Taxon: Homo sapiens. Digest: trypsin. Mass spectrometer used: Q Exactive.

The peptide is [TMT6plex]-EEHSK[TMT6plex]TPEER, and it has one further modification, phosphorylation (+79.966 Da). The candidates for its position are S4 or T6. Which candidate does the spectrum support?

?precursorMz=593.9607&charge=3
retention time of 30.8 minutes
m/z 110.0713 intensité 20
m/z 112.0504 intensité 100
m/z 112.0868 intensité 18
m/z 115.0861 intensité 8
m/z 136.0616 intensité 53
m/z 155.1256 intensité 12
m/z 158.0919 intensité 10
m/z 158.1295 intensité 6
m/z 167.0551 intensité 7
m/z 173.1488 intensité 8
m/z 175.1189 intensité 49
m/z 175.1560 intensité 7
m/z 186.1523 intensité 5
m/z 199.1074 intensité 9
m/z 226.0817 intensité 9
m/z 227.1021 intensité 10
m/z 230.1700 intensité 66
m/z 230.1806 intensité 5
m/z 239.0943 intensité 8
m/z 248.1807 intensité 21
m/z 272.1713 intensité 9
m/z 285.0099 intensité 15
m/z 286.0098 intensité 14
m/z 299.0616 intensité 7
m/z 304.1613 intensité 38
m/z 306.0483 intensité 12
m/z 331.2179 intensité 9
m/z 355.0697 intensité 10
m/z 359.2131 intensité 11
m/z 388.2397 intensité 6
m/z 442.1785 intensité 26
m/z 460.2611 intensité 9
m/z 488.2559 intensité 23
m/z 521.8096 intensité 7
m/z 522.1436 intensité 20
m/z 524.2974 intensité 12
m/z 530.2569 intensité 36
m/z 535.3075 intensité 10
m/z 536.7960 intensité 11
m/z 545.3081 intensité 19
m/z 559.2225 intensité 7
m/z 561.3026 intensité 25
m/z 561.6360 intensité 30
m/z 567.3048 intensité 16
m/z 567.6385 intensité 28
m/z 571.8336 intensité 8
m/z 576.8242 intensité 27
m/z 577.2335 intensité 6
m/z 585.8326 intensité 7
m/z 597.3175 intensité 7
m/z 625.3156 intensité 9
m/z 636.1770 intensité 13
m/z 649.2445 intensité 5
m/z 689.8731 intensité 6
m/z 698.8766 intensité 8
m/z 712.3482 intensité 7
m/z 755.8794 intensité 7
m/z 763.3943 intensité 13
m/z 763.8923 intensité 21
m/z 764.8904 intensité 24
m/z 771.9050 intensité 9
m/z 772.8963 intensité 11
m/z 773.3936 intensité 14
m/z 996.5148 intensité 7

Supporting ion data: b5 2+ at 535.3075 and b4 at 712.3482. Fit: T6, not S4. So it is T6: [TMT6plex]-EEHSK[TMT6plex]T[Phospho]PEER.

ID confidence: 99%
Labelled peaks:
ion	m/z
immonium H	110.0713
immonium R-NH3	112.0868
y1-NH3	158.0919
y1	175.1189
intact tag	230.1700
y2	304.1613
a1	331.2179
b1	359.2131
a2	460.2611
b2	488.2559
y4	530.2569
b5 2+	535.3075
prec-H3PO4 3+	561.3026
prec-H3PO4 3+ isotope	561.6360
b6-H3PO4 2+	576.8242
a3	597.3175
b3	625.3156
b8-H3PO4 2+	689.8731
b4	712.3482